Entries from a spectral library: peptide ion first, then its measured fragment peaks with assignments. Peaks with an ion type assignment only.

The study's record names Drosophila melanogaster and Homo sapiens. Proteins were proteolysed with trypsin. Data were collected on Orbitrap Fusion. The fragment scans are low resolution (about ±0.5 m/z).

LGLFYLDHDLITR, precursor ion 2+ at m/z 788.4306
120.02 <43>(Imm-F)  136.09 <29>(Imm-Y)  171.13 <20>(b2)  175.07 <26>(y1)  276.10 <19>(y2)  284.12 <75>(b3)  403.15 <33>(a4)  431.15 <14>(b4)
435.21 <18>(y7^2+)  491.84 <25>(y8^2+)  502.23 <49>(y4)  566.21 <19>(a5)  573.42 <63>(y9^2+)  594.18 <20>(b5)  617.23 <28>(y5)  646.83 <90>(y10^2+)
703.41 <33>(y11^2+)  731.85 <47>(y12^2+)  754.27 <94>(y6)  755.19 <29>(y6 iso1)  779.39 <17>(p-H2O^2+)  869.25 <100>(y7)  870.29 <38>(y7 iso1)  982.36 <94>(y8)
983.32 <37>(y8 iso1)  1145.42 <93>(y9)  1146.41 <38>(y9 iso1)  1292.49 <14>(y10)
Estimated confidence: almost certain

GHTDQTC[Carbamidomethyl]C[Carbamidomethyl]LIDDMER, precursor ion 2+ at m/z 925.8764
166.99 <13>(a2)  175.04 <16>(y1)  178.03 <15>(b2-NH3)  195.06 <100>(b2)  296.12 <29>(b3)  304.11 <7>(y2)  411.11 <28>(b4)  435.12 <32>(y3)
539.11 <15>(b5)  550.17 <26>(y4)  622.34 <10>(b6-H2O)  665.20 <21>(y5)  778.21 <16>(y6 or y12^2+)  897.40 <12>(y14^2+)  916.96 <88>(p-H2O^2+)  1051.51 <8>(y8)
1073.29 <9>(b9)
Estimated confidence: almost certain

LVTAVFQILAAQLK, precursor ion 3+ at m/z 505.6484
120.01 <82>(Imm-F)  146.98 <54>(y1)  185.03 <100>(a2)  321.98 <31>(y6^2+)  385.09 <71>(b4)  441.19 <75>(y4-H2O)  459.28 <32>(y4)  530.31 <67>(y5)
643.26 <81>(y6)  756.35 <59>(y7)  757.27 <32>(y7 iso1)
Estimated confidence: almost certain